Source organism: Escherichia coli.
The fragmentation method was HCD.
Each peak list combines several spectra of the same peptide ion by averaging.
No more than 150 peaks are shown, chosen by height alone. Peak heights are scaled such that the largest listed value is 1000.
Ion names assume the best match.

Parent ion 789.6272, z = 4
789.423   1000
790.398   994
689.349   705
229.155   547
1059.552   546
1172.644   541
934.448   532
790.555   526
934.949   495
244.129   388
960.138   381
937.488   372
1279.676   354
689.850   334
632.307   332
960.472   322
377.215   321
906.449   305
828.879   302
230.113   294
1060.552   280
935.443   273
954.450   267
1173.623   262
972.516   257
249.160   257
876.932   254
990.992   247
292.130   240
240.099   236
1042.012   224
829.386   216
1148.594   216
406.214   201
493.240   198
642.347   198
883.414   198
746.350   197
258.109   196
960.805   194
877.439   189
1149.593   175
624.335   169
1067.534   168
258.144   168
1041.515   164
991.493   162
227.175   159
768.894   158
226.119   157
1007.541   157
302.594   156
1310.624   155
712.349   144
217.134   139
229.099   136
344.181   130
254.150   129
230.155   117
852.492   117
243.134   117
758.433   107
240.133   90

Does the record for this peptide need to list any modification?
None.

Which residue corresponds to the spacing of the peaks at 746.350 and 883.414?
The observed gap, 137.064, agrees with the residue mass of histidine (H), 137.059.

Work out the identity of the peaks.
406.214 -> y3 +MQK | 632.307 -> y5 +PE | 746.350 -> y6 +N | 883.414 -> y7 +H | 954.450 -> y8 +A | 1067.534 -> y9 +L | 1310.624 -> y11 +NE | 712.349 -> y12 2+ +L | 768.894 -> y13 2+ +L | 876.932 -> y15 2+ +SE | 934.448 -> y16 2+ +D | 990.992 -> y17 2+ +L | 1041.515 -> y18 2+ +T | 258.109 -> b2 +EQ | 642.347 -> b6 | 258.144 -> y2-NH3 | 240.099 -> b2-H2O | 624.335 -> b6-H2O | 230.113 -> a2 | 344.181 -> internal-ETL | 877.439 -> y15 2+ isotope | 934.949 -> y16 2+ isotope | 935.443 -> y16 2+ 2nd isotope | 991.493 -> y17 2+ isotope | 1042.012 -> y18 2+ isotope

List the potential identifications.
EQLSALMDGETLDSELLNELAHNPEMQK (99%)

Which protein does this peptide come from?
Anti-sigma-E factor RseA (rseA, P0AFX7), residues 4 to 31.

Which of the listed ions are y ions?
y3, y5, y6, y7, y8, y9, y11, y12, y13, y15, y16, y17 and y18.